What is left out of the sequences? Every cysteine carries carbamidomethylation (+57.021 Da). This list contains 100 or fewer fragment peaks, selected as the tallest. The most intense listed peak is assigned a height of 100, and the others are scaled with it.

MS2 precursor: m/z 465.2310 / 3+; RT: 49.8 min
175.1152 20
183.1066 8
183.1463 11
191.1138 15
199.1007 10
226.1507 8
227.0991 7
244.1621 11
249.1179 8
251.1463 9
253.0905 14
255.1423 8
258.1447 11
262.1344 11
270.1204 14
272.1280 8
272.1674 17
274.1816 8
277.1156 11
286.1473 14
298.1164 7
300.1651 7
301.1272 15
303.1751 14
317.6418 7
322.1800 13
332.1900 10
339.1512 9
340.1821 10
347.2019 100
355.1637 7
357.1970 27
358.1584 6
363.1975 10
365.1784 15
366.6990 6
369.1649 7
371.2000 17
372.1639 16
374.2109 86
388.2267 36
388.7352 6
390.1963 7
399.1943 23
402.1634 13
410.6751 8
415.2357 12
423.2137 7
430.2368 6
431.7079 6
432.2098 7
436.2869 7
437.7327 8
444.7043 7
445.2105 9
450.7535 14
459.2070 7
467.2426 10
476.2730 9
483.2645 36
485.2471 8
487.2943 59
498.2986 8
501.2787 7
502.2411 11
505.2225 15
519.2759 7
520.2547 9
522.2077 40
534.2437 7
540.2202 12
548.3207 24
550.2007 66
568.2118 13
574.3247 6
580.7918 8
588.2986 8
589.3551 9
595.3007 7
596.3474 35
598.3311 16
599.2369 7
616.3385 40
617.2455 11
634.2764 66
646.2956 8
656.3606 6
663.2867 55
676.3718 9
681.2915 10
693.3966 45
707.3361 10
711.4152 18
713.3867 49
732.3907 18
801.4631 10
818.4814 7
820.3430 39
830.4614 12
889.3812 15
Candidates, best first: {"EWDHIPEIAQR": "99%"}
PTMs: none
Formula: C62H92N18O19
Mass error: -5.3 ppm
Explained intensity: 30%
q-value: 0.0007
From protein: Tail tubular protein A (gp33, A9J7B9)
Measured neutral mass: 1392.671 Da
Fragment annotation: 175.1152: y1, 286.1473: y2-NH3, 298.1164: b2-H2O, 303.1751: y2, 340.1821: int. IPE, 357.1970: y6(2+), 374.2109: y3, 487.2943: y4, 550.2007: b4-H2O, 568.2118: b4, 598.3311: y5-H2O, 616.3385: y5, 663.2867: b5-H2O, 681.2915: b5, 713.3867: y6, 889.3812: b7-H2O

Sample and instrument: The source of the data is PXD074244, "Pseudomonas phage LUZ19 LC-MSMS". The material is from Pseudomonas phage LUZ19. SDT buffer lysis (SDS, DTT, 95°C), FASP trypsin digestion; nanoLC on Acclaim PepMap C18 (100 min gradient) with Impact II QTOF, CaptiveSpray nanoBooster, data-dependent CID MS/MS. Proteolysis: trypsin. MS/MS acquired on impact II.